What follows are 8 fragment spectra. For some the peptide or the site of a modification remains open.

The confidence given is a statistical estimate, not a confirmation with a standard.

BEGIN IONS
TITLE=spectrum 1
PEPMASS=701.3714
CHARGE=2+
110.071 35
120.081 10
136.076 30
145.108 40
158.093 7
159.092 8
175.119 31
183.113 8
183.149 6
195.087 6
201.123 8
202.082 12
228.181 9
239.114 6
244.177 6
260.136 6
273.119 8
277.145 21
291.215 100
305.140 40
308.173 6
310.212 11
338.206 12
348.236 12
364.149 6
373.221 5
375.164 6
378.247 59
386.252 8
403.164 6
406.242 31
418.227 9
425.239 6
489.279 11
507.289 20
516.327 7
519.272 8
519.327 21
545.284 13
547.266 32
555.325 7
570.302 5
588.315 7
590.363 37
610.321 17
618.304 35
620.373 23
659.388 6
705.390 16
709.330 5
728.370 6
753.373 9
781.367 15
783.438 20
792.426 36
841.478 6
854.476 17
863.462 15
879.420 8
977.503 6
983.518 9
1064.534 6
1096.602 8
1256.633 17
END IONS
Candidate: [iTRAQ4plex]-C[Carbamidomethyl]LEAYLESK[iTRAQ4plex] at M+1 (confidence 99%)
Chemical formula: C56[13C]6H101N13[15N]2O19S
Taxon: Mus musculus
Stretches of unproven order: none
Interpreted peaks: 136.076 Y immonium, 145.108 tag ion, 277.145 a1, 291.215 y1, 305.140 b1, 364.149 int(EAY), 378.247 y2, 418.227 b2, 489.279 y3-H2O, 507.289 y3, 519.272 a3, 547.266 b3, 618.304 b4, 620.373 y4, 753.373 a5, 781.367 b5, 783.438 y5, 854.476 y6, 983.518 y7, 1096.602 y8

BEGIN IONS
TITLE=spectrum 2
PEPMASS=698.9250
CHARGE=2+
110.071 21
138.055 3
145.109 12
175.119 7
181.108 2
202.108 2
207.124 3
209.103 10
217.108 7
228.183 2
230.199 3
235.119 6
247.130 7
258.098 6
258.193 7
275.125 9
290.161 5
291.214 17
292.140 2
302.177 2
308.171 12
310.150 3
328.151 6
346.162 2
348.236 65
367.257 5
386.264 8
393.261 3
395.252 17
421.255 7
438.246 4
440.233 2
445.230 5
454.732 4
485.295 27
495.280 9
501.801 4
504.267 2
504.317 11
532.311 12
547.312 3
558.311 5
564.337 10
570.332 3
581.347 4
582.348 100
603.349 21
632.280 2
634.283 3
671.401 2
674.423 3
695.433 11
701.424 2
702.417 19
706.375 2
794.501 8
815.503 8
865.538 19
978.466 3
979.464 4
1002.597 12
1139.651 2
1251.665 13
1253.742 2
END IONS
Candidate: [iTRAQ4plex]-LHHAVIPHGK[iTRAQ4plex] (confidence 99%)
Chemical formula: C59[13C]6H105N19[15N]2O13
Taxon: Mus musculus
Stretches of unproven order: none
Interpreted peaks: 110.071 H immonium, 145.109 tag ion, 181.108 int(HA-CO), 207.124 int(PH-CO), 209.103 int(HA), 230.199 a1, 235.119 int(PH), 247.130 int(HH-CO), 258.193 b1, 275.125 int(HH), 291.214 y1, 292.140 int(PHG), 308.171 int(HAV), 346.162 int(HHA), 348.236 y2, 367.257 a2, 395.252 b2, 421.255 int(HAVI), 445.230 int(HHAV), 485.295 y3, 501.801 y8²⁺, 504.317 a3, 532.311 b3, 564.337 y4-H2O, 570.332 y9²⁺, 582.348 y4, 603.349 b4, 674.423 a5, 695.433 y5, 702.417 b5, 794.501 y6, 815.503 b6, 865.538 y7, 1002.597 y8, 1139.651 y9

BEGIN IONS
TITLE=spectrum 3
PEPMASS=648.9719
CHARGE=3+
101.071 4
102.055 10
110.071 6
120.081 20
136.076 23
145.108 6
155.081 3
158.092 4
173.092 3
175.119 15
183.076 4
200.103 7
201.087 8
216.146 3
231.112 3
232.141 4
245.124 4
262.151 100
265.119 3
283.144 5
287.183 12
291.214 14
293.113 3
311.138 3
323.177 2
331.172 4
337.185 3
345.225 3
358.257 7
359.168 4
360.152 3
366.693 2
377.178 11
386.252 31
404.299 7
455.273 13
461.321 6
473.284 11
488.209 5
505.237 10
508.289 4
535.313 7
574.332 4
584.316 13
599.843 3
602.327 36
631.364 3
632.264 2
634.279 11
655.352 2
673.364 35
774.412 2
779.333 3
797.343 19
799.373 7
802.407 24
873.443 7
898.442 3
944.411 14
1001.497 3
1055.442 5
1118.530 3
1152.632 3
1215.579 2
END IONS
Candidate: [iTRAQ4plex]-AAVSEAEAQFYEQN[Deamidated]SR (confidence 99%)
Chemical formula: C80[13C]3H125N22[15N]O31
Taxon: Mus musculus
Stretches of unproven order: none
Interpreted peaks: 101.071 Q immonium, 102.055 E immonium, 120.081 F immonium, 136.076 Y immonium, 145.108 tag ion, 158.092 y1-NH3, 173.092 int(EA-CO), 175.119 y1, 183.076 int(EA-H2O), 200.103 int(AQ), 201.087 int(EA), 216.146 b1, 245.124 y2-NH3, 262.151 y2, 265.119 int(YE-CO), 283.144 int(FY-CO), 287.183 b2, 293.113 int(YE), 311.138 int(FY), 358.257 a3, 359.168 y3-H2O, 360.152 y3-NH3, 377.178 y3, 386.252 b3, 455.273 b4-H2O, 473.284 b4, 488.209 y4-NH3, 505.237 y4, 574.332 a5, 584.316 b5-H2O, 602.327 b5, 634.279 y5, 655.352 b6-H2O, 673.364 b6, 774.412 a7, 779.333 y6-H2O, 797.343 y6, 802.407 b7, 873.443 b8, 944.411 y7, 1001.497 b9, 1055.442 y8-NH3

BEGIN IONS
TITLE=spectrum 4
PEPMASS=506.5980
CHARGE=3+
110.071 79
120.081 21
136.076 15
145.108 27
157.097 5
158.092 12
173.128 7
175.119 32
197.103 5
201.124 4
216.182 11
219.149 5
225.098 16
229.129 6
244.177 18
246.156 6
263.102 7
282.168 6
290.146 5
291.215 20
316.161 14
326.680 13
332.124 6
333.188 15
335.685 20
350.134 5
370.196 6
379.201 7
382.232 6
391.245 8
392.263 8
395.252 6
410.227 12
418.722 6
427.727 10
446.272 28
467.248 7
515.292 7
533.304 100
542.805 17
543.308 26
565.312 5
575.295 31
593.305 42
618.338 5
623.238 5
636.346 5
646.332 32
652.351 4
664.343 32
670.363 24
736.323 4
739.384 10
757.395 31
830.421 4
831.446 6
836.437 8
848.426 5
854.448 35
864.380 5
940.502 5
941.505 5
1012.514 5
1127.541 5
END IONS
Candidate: [iTRAQ4plex]-VFDSAPSHSISAR (confidence 99%)
Chemical formula: C63[13C]3H104N19[15N]O21
Taxon: Mus musculus
Stretches of unproven order: none
Interpreted peaks: 110.071 H immonium, 120.081 F immonium, 145.108 tag ion, 158.092 y1-NH3, 173.128 int(SI-CO), 175.119 y1, 197.103 int(SH-CO), 201.124 int(SI), 216.182 a1, 225.098 int(SH), 229.129 y2-NH3, 244.177 b1, 246.156 y2, 263.102 int(FD), 316.161 y3-NH3, 326.680 y6-H2O²⁺, 332.124 int(FDS-H2O), 333.188 y3, 335.685 y6²⁺, 350.134 int(FDS), 370.196 y7-H2O²⁺, 379.201 y7²⁺, 391.245 b2, 418.722 y8-H2O²⁺, 427.727 y8²⁺, 446.272 y4, 515.292 y5-H2O, 533.304 y5, 565.312 a4, 575.295 b4-H2O, 593.305 b4, 636.346 a5, 646.332 b5-H2O, 652.351 y6-H2O, 664.343 b5, 670.363 y6, 739.384 y7-H2O, 757.395 y7, 830.421 b7-H2O, 836.437 y8-H2O, 848.426 b7, 854.448 y8, 1012.514 y10, 1127.541 y11

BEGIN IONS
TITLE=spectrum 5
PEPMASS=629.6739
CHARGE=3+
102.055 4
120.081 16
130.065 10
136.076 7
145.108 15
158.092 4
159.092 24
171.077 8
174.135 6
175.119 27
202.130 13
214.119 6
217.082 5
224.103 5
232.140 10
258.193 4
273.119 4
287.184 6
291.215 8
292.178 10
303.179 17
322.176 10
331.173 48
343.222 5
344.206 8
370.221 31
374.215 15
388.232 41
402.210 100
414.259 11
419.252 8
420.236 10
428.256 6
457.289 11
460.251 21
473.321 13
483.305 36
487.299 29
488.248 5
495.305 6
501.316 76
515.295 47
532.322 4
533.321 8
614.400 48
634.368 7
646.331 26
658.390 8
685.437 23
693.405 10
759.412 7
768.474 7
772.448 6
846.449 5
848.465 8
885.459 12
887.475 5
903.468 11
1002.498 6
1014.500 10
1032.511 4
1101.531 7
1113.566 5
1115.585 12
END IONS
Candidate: [iTRAQ4plex]-AATIIATS[Dehydrated]EGSLWGLDR (confidence 55%); or [iTRAQ4plex]-AATIIAT[Dehydrated]SEGSLWGLDR (confidence 30%)
The peaks do not settle the modification site.
Taxon: Mus musculus
Interpreted peaks (best match): 102.055 E immonium, 145.108 tag ion, 158.092 y1-NH3, 159.092 W immonium, 171.077 int(TS[Dehydrated]), 175.119 y1, 273.119 y2-NH3, 287.184 b2, 370.221 b3-H2O, 388.232 b3, 460.251 y4, 473.321 a4, 483.305 b4-H2O, 501.316 b4, 614.400 b5, 646.331 y5, 685.437 b6, 759.412 y6, 768.474 b7-H2O, 846.449 y7, 885.459 y8-H2O, 903.468 y8, 1014.500 y9-H2O, 1032.511 y9, 1101.531 y10

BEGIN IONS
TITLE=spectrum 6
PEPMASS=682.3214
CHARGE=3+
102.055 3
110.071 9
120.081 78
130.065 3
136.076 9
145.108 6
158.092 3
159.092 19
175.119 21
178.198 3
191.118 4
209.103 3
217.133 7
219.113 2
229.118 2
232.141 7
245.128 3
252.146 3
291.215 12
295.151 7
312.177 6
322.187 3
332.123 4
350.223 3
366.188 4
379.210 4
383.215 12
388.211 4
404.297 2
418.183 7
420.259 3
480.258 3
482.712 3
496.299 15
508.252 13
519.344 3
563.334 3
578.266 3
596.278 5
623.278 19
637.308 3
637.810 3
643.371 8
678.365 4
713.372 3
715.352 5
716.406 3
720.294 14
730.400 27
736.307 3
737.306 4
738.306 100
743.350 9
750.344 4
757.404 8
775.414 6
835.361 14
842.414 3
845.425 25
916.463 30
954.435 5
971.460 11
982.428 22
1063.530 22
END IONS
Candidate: [iTRAQ4plex]-SFEDDPFFADSFLAHR (confidence 99%)
Chemical formula: C92[13C]3H129N22[15N]O28
Taxon: Mus musculus
Stretches of unproven order: none
Interpreted peaks: 102.055 E immonium, 110.071 H immonium, 120.081 F immonium, 145.108 tag ion, 158.092 y1-NH3, 175.119 y1, 191.118 int(FA-CO), 209.103 int(AH), 217.133 int(PF-CO), 219.113 int(FA), 232.141 b1, 245.128 int(PF), 295.151 y2-NH3, 312.177 y2, 322.187 y5²⁺, 366.188 y3-NH3, 379.210 b2, 383.215 y3, 480.258 a3, 496.299 y4, 508.252 b3, 623.278 b4, 643.371 y5, 713.372 y6-NH3, 720.294 b5-H2O, 730.400 y6, 738.306 b5, 835.361 b6, 845.425 y7, 916.463 y8, 954.435 a7, 982.428 b7, 1063.530 y9

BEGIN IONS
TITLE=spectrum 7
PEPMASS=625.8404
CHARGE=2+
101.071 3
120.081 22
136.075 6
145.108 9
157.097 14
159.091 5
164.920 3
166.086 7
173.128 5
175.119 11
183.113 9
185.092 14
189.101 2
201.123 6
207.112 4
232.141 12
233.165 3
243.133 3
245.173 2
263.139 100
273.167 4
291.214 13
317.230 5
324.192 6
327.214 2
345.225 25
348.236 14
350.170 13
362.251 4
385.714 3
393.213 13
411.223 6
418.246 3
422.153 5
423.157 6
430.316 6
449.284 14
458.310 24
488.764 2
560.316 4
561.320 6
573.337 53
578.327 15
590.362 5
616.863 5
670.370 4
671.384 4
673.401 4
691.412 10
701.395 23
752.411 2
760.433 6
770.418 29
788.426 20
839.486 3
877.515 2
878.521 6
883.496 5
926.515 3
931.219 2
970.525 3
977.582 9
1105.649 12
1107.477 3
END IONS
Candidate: [iTRAQ4plex]-SILDQSISPF (confidence 99%)
Chemical formula: C54[13C]3H91N12[15N]O18
Taxon: Mus musculus
Stretches of unproven order: none
Interpreted peaks: 101.071 Q immonium, 120.081 F immonium, 145.108 tag ion, 157.097 int(SP-CO), 166.086 y1, 173.128 int(SI-CO), 183.113 int(SI-H2O), 185.092 int(SP), 201.123 int(SI), 232.141 b1, 263.139 y2, 317.230 a2, 327.214 b2-H2O, 345.225 b2, 350.170 y3, 430.316 a3, 458.310 b3, 573.337 b4, 673.401 a5, 701.395 b5, 760.433 a6, 770.418 b6-H2O, 788.426 b6, 883.496 b7-H2O, 970.525 b8-H2O

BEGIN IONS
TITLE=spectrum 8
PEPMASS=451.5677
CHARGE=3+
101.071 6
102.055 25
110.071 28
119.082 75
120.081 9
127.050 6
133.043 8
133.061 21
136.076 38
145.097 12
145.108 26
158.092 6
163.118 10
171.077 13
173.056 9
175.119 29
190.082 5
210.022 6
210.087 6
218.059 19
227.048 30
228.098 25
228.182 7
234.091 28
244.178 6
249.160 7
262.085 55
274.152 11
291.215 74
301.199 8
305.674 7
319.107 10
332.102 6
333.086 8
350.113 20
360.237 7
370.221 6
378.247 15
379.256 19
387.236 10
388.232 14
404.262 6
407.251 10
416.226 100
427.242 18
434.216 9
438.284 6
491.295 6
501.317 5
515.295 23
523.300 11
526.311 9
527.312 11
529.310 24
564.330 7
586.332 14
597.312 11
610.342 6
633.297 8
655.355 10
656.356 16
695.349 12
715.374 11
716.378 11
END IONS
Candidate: [iTRAQ4plex]-VGDLEGD[Dehydrated]YSK[iTRAQ4plex] (confidence 60%); or [iTRAQ4plex]-VGDLEGDYS[Dehydrated]K[iTRAQ4plex] (confidence 20%)
The peaks do not settle the modification site.
Interpreted peaks (best match): 102.055 E immonium, 136.076 Y immonium, 145.108 tag ion, 244.178 b1, 291.215 y1, 301.199 b2, 360.237 y2-H2O, 378.247 y2, 388.232 a3, 416.226 b3, 501.317 a4, 523.300 y3-H2O, 529.310 b4, 695.349 y5, 715.374 b6

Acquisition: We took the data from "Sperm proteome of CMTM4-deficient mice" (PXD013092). The origin of the sample is Mus musculus. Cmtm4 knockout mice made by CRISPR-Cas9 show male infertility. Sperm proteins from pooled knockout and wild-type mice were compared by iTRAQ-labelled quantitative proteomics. Conditions of this sample: material: sperm; itraq mix: Cmtm4 knockout and wild type. Digestion was done with trypsin. These spectra were measured on Q Exactive.